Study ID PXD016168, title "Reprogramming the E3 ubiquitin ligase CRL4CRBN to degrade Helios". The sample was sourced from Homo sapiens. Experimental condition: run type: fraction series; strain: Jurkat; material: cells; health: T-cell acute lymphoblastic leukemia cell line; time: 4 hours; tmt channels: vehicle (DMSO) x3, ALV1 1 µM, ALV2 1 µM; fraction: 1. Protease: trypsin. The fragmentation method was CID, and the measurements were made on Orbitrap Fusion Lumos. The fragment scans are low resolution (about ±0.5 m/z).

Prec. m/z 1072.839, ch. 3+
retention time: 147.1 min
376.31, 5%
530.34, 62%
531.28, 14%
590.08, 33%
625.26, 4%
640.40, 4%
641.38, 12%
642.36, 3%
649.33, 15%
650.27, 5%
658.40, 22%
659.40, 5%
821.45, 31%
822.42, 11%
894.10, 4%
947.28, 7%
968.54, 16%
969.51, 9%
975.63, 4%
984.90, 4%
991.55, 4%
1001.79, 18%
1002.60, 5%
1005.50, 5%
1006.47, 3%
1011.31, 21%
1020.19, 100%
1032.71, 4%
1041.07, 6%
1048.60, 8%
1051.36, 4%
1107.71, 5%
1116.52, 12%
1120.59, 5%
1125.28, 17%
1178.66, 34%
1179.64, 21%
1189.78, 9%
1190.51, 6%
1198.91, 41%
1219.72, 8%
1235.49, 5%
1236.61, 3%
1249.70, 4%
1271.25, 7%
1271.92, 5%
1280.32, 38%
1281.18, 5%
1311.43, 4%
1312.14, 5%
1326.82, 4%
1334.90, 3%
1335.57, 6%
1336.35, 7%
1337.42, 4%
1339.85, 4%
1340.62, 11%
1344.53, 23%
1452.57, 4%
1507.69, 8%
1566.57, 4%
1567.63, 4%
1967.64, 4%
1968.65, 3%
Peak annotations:
  1020.19 b17++
  530.34 y3+
  1198.91 b20++
  1280.32 b21++
  1178.66 y8+
  590.08 y8++
  821.45 y5+
  1344.53 b22++
  658.40 y4+
  1179.64 y8+ iso1
  1011.31 b17-H2O++ or b17-NH3++
  1125.28 b19++
  968.54 y6+
  531.28 y3+ iso1
  641.38 y4-NH3+
  822.42 y5+ iso1
  1189.78 b20-H2O++
  969.51 y6+ iso1
  1271.25 b21-H2O++
  376.31 y1+
  1120.59 b8+
  1005.50 b7+
  1235.49 b9+
  659.40 y4+ iso1
  1967.64 b16+
  1249.70 y9+
  1566.57 b12+
  991.55 y16++
  1567.63 b12+ iso1
  640.40 y4-H2O+
  625.26 y9++
  1006.47 b7+ iso1
  1236.61 b9+ iso1
  1968.65 b16+ iso1
  642.36 y4-NH3+ iso1
Interpretation: [+229.1629]-SVVDM[+15.9949]DLDDTDDGDDNAPLFYQPGK[+229.1629], almost certain
Explained intensity: 76% | Backbone bonds with an ion: 11 of 24 | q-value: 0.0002 | Protein's organism: Homo sapiens